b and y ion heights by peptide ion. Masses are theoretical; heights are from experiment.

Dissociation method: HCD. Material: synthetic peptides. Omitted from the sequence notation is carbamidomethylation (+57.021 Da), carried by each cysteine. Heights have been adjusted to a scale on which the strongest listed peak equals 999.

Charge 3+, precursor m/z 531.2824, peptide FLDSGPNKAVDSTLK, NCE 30
536.8035 [999] <y10++>
565.3142 [999] <y11++>
733.4091 [859] <y7>
666.3437 [849] <y13++>
563.3035 [579] <y5>
662.3719 [559] <y6>
608.8303 [509] <y12++>
261.1598 [430] <b2>
722.8857 [350] <y14++>
147.1128 [280] <y1>
448.2766 [270] <y4>
376.1867 [140] <b3>
260.1969 [120] <y2>
520.2402 [120] <b5>
975.5469 [120] <y9>
1072.5997 [110] <y10>
463.2187 [60] <b4>
930.4680 [50] <b9>
488.2771 [40] <y9++>
1129.6212 [40] <y11>
361.2445 [30] <y3>
465.7376 [30] <b9++>
616.3013 [30] <b12++>

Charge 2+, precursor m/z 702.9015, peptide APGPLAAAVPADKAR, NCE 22
618.8566 [999] <y13++>
657.3679 [619] <y6>
667.3830 [559] <y14++>
898.5105 [470] <y9>
827.4734 [380] <y8>
507.2926 [350] <b6>
748.4352 [350] <b9>
590.3458 [270] <y12++>
578.3297 [260] <b7>
756.4363 [210] <y7>
969.5476 [210] <y10>
436.2554 [200] <b5>
374.2510 [170] <y3>
649.3668 [170] <b8>
1236.7059 [140] <y13>
175.1190 [90] <y1>
1031.5520 [90] <b12>
169.0972 [80] <b2>
226.1186 [40] <b3>
560.3151 [40] <y5>
1082.6317 [40] <y11>
246.1561 [20] <y2>
323.1714 [20] <b4>

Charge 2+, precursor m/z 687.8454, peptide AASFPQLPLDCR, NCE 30
998.5088 [999] <y8>
660.3134 [659] <y5>
499.7580 [490] <y8++>
335.1496 [310] <y2>
773.3975 [230] <y6>
230.1135 [200] <b3>
143.0815 [90] <b2>
901.4560 [90] <y7>
573.2922 [80] <y9++>
175.1190 [60] <y1>
450.1765 [40] <y3>
377.1819 [30] <b4>
1145.5771 [30] <y9>
715.3774 [20] <b7>
1232.6093 [20] <y10>

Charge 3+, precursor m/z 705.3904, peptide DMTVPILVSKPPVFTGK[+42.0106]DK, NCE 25
834.4902 [999] <y15++>
934.5482 [180] <y17++>
1030.5568 [120] <y9>
348.1224 [80] <b3>
729.4218 [60] <y13++>
884.0244 [60] <y16++>
247.0747 [40] <b2>
672.8797 [40] <y12++>
447.1908 [30] <b4>
515.7820 [30] <y9++>
623.3455 [30] <y11++>
785.9638 [30] <y14++>
1245.6837 [20] <y11>

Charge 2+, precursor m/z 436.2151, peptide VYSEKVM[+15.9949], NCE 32
609.2913 [999] <y5>
772.3546 [330] <y6>
393.2166 [300] <y3>
265.1216 [180] <y2>
607.3086 [160] <b5>
263.1390 [130] <b2>
522.2592 [110] <y4>
166.0532 [70] <y1>

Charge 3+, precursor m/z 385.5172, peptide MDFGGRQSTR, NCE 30
454.7385 [999] <y8++>
512.2520 [709] <y9++>
381.2043 [230] <y7++>
175.1190 [120] <y1>
247.0747 [70] <b2>
491.2572 [60] <y4>
363.1987 [40] <y3>
276.1666 [20] <y2>
352.6935 [20] <y6++>

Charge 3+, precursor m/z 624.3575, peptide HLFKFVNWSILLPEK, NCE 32
373.2082 [999] <y3>
799.4924 [390] <y7>
251.1503 [330] <b2>
147.1128 [250] <y1>
599.3763 [200] <y5>
486.2922 [190] <y4>
712.4603 [160] <y6>
636.8480 [140] <b10++>
810.9611 [140] <y13++>
985.5717 [140] <y8>
580.3060 [130] <b9++>
693.3901 [100] <b11++>
772.4504 [100] <b6>
187.1077 [90] <y3++>
536.7900 [90] <b8++>
1099.6146 [90] <y9>
737.4268 [80] <y12++>
386.7289 [70] <b6++>
886.4934 [60] <b7>
276.1554 [50] <y2>
337.1947 [50] <b5++>
398.2187 [50] <b3>
673.3820 [50] <b5>
867.5031 [50] <y14++>
1072.5728 [40] <b8>
1198.6830 [40] <y10>
1345.7515 [40] <y11>
443.7503 [30] <b7++>
1159.6047 [20] <b9>

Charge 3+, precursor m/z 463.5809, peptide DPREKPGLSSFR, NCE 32
496.2514 [999] <y4>
666.3569 [437] <y6>
382.2085 [375] <y7++>
409.2194 [250] <y3>
609.3355 [187] <y5>
175.1190 [125] <y1>
763.4097 [125] <y7>

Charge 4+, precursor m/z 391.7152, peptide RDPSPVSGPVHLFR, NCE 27
456.7561 [999] <y8++>
456.2201 [949] <b4>
572.3303 [400] <y4>
384.7294 [300] <y6++>
413.2401 [290] <y7++>
272.1353 [270] <b2>
435.2714 [220] <y3>
912.5050 [210] <y8>
370.2136 [190] <y10+++>
506.2903 [180] <y9++>
286.6688 [160] <y4++>
369.1881 [150] <b3>
554.8167 [140] <y10++>
322.1874 [100] <y2>
671.3987 [100] <y5>
768.4515 [90] <y6>
825.4730 [80] <y7>
175.1190 [60] <y1>
277.1401 [60] <b5++>
228.6137 [30] <b4++>
1011.5734 [30] <y9>
336.2030 [20] <y5++>
652.3413 [20] <b6>

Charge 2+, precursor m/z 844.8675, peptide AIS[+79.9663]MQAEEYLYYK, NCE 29
1078.5092 [999] <y8>
1206.5677 [509] <y9>
473.2395 [480] <y3>
1007.4720 [460] <y7>
310.1761 [440] <y2>
878.4294 [280] <y6>
352.1268 [270] <b3>
749.3868 [260] <y5>
586.3235 [220] <y4>
147.1128 [180] <y1>
185.1284 [160] <b2>
1337.6083 [110] <y10>
1504.6066 [80] <y11>
611.2259 [50] <b5>
682.2630 [50] <b6>

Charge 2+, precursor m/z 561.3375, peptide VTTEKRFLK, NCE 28
511.8033 [999] <y8++>
461.2794 [666] <y7++>
921.5516 [555] <y7>
147.1128 [222] <y1>
201.1234 [222] <b2>
488.2847 [222] <b8++>
691.4614 [222] <y5>
820.5040 [222] <y6>
975.5622 [222] <b8>
563.3664 [111] <y4>

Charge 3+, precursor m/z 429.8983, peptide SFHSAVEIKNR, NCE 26
527.2936 [999] <y9++>
458.7642 [653] <y8++>
265.6741 [580] <y4++>
417.2568 [506] <y3>
530.3409 [284] <y4>
659.3835 [259] <y5>
289.1619 [234] <y2>
372.1666 [173] <b3>
629.3042 [148] <b6>
530.2358 [136] <b5>
916.5211 [136] <y8>
379.7296 [123] <y6++>
829.4890 [123] <y7>
415.2481 [111] <y7++>
235.1077 [86] <b2>
175.1190 [49] <y1>
209.1321 [49] <y3++>
459.1987 [49] <b4>
758.4519 [49] <y6>
330.1954 [37] <y5++>
600.8278 [25] <y10++>